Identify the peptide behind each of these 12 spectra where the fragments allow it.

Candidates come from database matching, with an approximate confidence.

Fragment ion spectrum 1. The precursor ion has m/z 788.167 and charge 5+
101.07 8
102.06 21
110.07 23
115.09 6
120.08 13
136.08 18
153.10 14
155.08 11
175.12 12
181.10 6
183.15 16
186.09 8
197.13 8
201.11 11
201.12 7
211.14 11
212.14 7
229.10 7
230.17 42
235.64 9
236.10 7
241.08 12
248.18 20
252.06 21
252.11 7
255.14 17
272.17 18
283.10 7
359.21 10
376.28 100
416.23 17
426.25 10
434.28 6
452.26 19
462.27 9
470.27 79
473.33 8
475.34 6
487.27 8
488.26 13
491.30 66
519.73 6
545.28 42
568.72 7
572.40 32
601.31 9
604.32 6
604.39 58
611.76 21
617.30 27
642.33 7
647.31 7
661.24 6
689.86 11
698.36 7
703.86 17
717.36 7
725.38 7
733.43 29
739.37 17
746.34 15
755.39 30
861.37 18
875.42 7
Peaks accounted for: -
Leading candidate: none found

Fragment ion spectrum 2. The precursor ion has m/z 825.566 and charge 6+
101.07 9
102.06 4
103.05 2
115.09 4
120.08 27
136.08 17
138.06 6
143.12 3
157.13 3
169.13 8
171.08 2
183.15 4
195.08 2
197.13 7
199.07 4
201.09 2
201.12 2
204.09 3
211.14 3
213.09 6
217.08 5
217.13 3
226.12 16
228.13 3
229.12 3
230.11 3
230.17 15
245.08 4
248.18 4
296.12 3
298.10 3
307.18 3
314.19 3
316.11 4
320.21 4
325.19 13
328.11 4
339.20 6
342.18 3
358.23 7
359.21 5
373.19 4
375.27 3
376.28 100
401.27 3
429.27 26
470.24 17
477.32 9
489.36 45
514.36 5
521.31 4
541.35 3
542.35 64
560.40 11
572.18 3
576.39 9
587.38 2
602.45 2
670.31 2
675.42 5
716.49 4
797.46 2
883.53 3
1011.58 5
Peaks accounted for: -
Leading candidate: no peptide assigned

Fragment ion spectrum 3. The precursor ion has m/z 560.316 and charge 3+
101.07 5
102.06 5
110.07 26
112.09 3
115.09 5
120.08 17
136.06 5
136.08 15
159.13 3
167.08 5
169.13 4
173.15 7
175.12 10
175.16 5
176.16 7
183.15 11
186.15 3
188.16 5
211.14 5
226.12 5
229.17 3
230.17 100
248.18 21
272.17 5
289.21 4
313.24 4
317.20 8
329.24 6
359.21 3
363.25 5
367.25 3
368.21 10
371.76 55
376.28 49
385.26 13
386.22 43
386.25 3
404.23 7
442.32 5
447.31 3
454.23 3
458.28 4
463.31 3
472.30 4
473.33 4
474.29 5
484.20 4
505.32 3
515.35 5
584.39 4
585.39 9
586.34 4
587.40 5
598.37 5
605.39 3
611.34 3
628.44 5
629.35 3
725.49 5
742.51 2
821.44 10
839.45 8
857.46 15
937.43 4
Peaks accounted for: -
Leading candidate: unidentified

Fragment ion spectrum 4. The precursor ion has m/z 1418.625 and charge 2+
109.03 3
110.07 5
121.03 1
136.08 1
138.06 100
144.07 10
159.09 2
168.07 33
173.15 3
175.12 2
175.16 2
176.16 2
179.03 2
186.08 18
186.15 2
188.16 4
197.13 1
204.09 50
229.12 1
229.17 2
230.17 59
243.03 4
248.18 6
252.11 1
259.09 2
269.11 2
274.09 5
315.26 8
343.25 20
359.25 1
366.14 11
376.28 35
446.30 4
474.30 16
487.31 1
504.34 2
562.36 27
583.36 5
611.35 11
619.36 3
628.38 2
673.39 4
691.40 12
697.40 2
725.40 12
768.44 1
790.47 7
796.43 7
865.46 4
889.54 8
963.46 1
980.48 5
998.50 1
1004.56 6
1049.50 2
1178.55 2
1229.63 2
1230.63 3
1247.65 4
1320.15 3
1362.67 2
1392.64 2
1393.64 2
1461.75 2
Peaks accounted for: 376.28 y(1) +K(tmt), 562.36 y(2) +W, 691.40 y(3) +E, 790.47 y(4) +V, 889.54 y(5) +V, 1004.56 y(6) +D, 1247.65 y(8) +QD, 1362.67 y(9) +D, 1461.75 y(10) +V, 343.25 b(1) +(tmt)-L, 474.30 b(2) +M, 611.35 b(3) +H, 725.40 b(4) +N, 796.43 b(5) +A, 359.25 y(1)-NH3, 673.39 y(3)-H2O, 1229.63 y(8)-H2O, 1230.63 y(8)-NH3, 865.46 b(6)-H3PO4, 980.48 b(7)-H3PO4, 315.26 a(1), 446.30 a(2), 583.36 a(3), 697.40 a(4), 768.44 a(5), 110.07 imm(H), 159.09 imm(W), 230.17 intact tag
Leading candidate: (tmt)-LMHNAS(ph)DS(ph)EVDQDDVVEWK(tmt) at M+1 (0.99)
Calculated mass: 2834.2277 Da

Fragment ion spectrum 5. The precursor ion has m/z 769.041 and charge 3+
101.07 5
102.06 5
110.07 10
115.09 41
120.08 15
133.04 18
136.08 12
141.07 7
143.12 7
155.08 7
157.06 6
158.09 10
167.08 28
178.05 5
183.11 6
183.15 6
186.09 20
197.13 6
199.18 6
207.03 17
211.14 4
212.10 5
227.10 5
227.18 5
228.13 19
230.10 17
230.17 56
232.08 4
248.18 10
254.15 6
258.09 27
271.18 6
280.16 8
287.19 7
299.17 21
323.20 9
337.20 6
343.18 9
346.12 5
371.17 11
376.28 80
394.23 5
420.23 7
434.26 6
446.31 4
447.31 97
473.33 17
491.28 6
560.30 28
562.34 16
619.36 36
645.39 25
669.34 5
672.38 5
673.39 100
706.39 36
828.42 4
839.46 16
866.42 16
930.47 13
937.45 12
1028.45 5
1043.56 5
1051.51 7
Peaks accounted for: 376.28 y(1) +K(tmt), 447.31 y(2) +A, 562.34 y(3) +D, 619.36 y(4) +G, 706.39 y(5) +S, 866.42 y(6) +C(cam), 1051.51 y(8) +NA, 287.19 b(1) +(tmt)-G, 434.26 b(2) +F, 491.28 b(3) +G, 1028.45 b(7), 560.30 b(4)-H3PO4, 673.39 b(5)-H3PO4, 930.47 b(7)-H3PO4, 1043.56 b(8)-H3PO4, 158.09 NA-CO internal, 183.15 LP-CO internal, 186.09 NA internal, 199.18 IL-CO internal, 211.14 LP internal, 227.18 IL internal, 228.13 LN internal, 230.10 PC(cam)-CO internal, 232.08 AC(cam) internal, 258.09 PC(cam) internal, 299.17 LNA internal, 346.12 NAC(cam) internal, 371.17 LPC(cam) internal, 669.34 PC(cam)ILNA internal, 120.08 imm(F), 133.04 imm(C(cam)), 230.17 intact tag
Leading candidate: (tmt)-GFGS(ph)LPC(cam)ILNAC(cam)SGDAK(tmt) (0.99)
Calculated mass: 2304.1049 Da

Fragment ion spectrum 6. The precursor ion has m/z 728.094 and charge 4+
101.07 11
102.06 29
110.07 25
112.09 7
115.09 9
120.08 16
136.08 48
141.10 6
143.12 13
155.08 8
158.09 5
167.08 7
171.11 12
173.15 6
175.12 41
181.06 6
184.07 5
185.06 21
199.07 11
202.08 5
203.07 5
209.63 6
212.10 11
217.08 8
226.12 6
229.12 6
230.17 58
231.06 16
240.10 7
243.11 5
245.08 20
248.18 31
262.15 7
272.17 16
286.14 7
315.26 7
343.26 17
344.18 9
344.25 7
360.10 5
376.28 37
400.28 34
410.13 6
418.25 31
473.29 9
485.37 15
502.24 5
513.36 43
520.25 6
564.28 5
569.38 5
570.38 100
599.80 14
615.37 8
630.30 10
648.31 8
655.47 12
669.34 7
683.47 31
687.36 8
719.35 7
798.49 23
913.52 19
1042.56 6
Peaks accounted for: 175.12 y(1) +R, 418.25 y(3) +SR, 209.63 y(3)²⁺, 687.36 y(6) +PGD, 344.18 y(6)²⁺, 343.26 b(1) +(tmt)-L, 400.28 b(2) +G, 513.36 b(3) +L, 570.38 b(4) +G, 683.47 b(5) +L, 798.49 b(6) +D, 913.52 b(7) +D, 1042.56 b(8) +E, 158.09 y(1)-NH3, 669.34 y(6)-H2O, 564.28 y(11)-H3PO4²⁺, 599.80 y(12)-H3PO4²⁺, 315.26 a(1), 485.37 a(3), 655.47 a(5), 143.12 GL-CO internal, 155.08 PG internal, 171.11 GL internal, 184.07 SN-H2O internal, 185.06 DS-H2O internal, 199.07 ES-H2O internal, 202.08 SN internal, 203.07 DS internal, 217.08 ES internal, 229.12 LD internal, 231.06 DD internal, 243.11 NQ internal, 245.08 DE internal, 286.14 GLD internal, 360.10 DDE internal, 101.07 imm(Q), 102.06 imm(E), 112.09 imm(R-NH3), 230.17 intact tag
Leading candidate: (tmt)-LGLGLDDESNNQQAAATQS(ph)PGDSRR (0.85) / (tmt)-LGLGLDDESNNQQAAAT(ph)QSPGDSRR (0.10)
The doubt is over which residue is modified.
Calculated mass: 2908.3515 Da

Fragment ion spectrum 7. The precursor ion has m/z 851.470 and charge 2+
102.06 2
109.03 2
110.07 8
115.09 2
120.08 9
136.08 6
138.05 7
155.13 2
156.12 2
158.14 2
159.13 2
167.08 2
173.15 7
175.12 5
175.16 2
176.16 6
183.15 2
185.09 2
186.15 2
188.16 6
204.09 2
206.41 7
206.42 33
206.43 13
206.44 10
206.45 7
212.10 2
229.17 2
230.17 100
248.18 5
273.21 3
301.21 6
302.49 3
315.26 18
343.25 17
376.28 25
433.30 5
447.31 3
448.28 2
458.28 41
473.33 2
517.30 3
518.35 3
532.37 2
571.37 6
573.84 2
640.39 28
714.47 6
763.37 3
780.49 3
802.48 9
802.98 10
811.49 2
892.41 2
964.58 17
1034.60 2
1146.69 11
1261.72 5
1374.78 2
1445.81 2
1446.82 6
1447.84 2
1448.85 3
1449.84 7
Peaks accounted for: 376.28 y(1) +K(tmt), 532.37 y(2) +R, 780.49 y(4) +TF, 964.58 y(6) +PS, 343.25 b(1) +(tmt)-I, 458.28 b(2) +D, 571.37 b(3) +I, 517.30 y(7)-H3PO4²⁺, 1146.69 y(8)-H3PO4, 573.84 y(8)-H3PO4²⁺, 1261.72 y(9)-H3PO4, 640.39 b(4)-H3PO4, 315.26 a(1), 802.48 precursor-H3PO4²⁺, 120.08 imm(F), 230.17 intact tag, 802.98 precursor-H3PO4²⁺ 13C
Leading candidate: (tmt)-IDIS(ph)PSTFRK(tmt) (0.99)
Calculated mass: 1700.9268 Da

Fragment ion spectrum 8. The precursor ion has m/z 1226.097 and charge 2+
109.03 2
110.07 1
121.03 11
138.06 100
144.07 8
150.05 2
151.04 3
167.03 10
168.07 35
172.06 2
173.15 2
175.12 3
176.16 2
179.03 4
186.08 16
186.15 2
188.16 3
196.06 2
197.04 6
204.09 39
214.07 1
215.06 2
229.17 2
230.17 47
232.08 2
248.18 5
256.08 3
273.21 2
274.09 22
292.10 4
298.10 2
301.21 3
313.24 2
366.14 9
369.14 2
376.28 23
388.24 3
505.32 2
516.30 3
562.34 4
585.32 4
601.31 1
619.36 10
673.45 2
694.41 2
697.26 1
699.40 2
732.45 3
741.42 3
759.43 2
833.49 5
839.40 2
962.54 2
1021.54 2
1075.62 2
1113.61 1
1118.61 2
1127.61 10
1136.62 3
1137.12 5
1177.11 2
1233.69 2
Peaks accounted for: -
Leading candidate: no reliable match

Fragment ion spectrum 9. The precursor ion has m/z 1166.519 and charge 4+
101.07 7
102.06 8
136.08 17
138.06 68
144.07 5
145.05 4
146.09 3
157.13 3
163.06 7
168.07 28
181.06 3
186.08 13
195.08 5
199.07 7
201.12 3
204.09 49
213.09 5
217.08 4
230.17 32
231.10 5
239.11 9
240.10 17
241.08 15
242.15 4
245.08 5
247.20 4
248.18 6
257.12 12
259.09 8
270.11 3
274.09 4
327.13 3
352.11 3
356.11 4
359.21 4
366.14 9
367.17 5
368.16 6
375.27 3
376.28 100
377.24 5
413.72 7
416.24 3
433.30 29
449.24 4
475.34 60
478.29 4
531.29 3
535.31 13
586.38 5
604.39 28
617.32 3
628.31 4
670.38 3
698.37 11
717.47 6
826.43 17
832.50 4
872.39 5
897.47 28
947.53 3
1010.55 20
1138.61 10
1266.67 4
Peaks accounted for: -
Leading candidate: no reliable match

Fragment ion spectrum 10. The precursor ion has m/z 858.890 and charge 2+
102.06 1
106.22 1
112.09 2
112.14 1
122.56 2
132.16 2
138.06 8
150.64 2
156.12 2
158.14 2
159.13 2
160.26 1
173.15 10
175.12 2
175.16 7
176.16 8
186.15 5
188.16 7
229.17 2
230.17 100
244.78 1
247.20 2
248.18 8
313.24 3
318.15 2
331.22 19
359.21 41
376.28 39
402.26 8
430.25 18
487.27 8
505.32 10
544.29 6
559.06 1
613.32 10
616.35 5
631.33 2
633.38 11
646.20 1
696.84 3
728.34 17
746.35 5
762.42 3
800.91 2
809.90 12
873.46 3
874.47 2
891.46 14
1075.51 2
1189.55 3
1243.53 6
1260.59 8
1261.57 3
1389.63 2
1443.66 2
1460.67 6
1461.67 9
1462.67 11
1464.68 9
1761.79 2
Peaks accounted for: 376.28 y(1) +K(tmt), 505.32 y(2) +E, 633.38 y(3) +Q, 762.42 y(4) +E, 891.46 y(5) +E, 359.21 b(1) +(tmt)-E, 430.25 b(2) +A, 487.27 b(3) +G, 544.29 b(4) +G, 616.35 y(3)-NH3, 873.46 y(5)-H2O, 1075.51 y(7)-H3PO4, 1189.55 y(9)-H3PO4, 1260.59 y(10)-H3PO4, 613.32 b(5)-H3PO4, 728.34 b(6)-H3PO4, 1243.53 b(10)-H3PO4, 331.22 a(1), 402.26 a(2), 809.90 precursor-H3PO4²⁺, 102.06 imm(E), 230.17 intact tag, 874.47 y(5)-H2O 13C
Leading candidate: (tmt)-EAGGS(ph)DEEQEK(tmt) (0.99)
Calculated mass: 1715.7657 Da

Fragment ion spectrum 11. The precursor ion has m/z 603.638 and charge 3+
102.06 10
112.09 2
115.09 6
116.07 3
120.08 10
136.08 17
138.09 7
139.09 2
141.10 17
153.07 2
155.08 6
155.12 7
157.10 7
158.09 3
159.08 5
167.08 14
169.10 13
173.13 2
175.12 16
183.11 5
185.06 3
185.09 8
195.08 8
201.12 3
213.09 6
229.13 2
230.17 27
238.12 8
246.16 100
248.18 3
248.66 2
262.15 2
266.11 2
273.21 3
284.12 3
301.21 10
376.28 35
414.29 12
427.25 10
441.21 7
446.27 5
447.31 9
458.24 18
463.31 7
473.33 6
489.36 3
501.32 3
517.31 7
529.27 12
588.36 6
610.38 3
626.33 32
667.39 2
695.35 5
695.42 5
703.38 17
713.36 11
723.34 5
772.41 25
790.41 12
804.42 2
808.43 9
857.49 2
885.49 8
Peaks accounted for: 175.12 y(1) +R, 246.16 y(2) +A, 458.24 y(4) +PD, 529.27 y(5) +A, 626.33 y(6) +P, 301.21 b(1) +(tmt)-A, 414.29 b(2) +L, 501.32 b(3) +S, 588.36 b(4) +S, 703.38 b(5) +D, 790.41 b(6) +S, 158.09 y(1)-NH3, 229.13 y(2)-NH3, 441.21 y(4)-NH3, 695.35 y(7)-H3PO4, 808.43 y(8)-H3PO4, 772.41 b(6)-H2O, 885.49 b(7)-H2O, 273.21 a(1), 473.33 a(3), 141.10 PA-CO internal, 169.10 PA internal, 173.13 LS-CO internal, 183.11 LS-H2O internal, 185.09 PD-CO internal, 201.12 LS internal, 213.09 PD internal, 284.12 APD internal, 112.09 imm(R-NH3), 230.17 intact tag
Leading candidate: (tmt)-ALSSDSILS(ph)PAPDAR (0.95)
Calculated mass: 1807.8920 Da

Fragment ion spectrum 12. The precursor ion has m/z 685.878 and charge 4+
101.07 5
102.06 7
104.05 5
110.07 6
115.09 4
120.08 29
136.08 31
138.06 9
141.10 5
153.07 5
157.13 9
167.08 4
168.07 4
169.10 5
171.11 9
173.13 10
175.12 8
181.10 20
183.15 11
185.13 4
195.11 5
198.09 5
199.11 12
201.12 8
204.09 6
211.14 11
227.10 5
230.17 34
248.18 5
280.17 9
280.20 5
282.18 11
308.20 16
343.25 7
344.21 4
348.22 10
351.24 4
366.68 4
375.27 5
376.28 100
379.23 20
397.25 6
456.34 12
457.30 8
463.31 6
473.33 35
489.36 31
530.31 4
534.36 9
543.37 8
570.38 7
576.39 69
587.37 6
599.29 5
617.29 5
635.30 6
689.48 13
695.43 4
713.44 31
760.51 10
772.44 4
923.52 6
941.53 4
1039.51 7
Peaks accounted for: 376.28 y(1) +K(tmt), 489.36 y(2) +L, 576.39 y(3) +S, 689.48 y(4) +I, 760.51 y(5) +A, 534.36 y(8)²⁺ +PPL, 343.25 b(1) +(tmt)-L, 456.34 b(2) +L, 543.37 b(3) +S, 1039.51 b(7), 713.44 b(5)-H3PO4, 941.53 b(7)-H3PO4, 157.13 LA-CO internal, 171.11 PT-CO internal, 173.13 LS-CO internal, 181.10 PT-H2O internal, 183.15 PL-CO internal, 185.13 LA internal, 195.11 PP internal, 199.11 PT internal, 201.12 LS internal, 211.14 PL internal, 282.18 PLA internal, 308.20 PPL internal, 379.23 PPLA internal, 635.30 PTVSSY internal, 104.05 imm(M), 136.08 imm(Y), 230.17 intact tag
Leading candidate: (tmt)-LLSTS(ph)PMPTVSSYPPLAISLK(tmt) (0.75) / (tmt)-LLST(ph)SPMPTVSSYPPLAISLK(tmt) (0.20)
The doubt is over which residue is modified.

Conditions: Sample: Homo sapiens. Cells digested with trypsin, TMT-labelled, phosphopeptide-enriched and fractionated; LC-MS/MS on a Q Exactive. Mass spectrometer used: Q Exactive.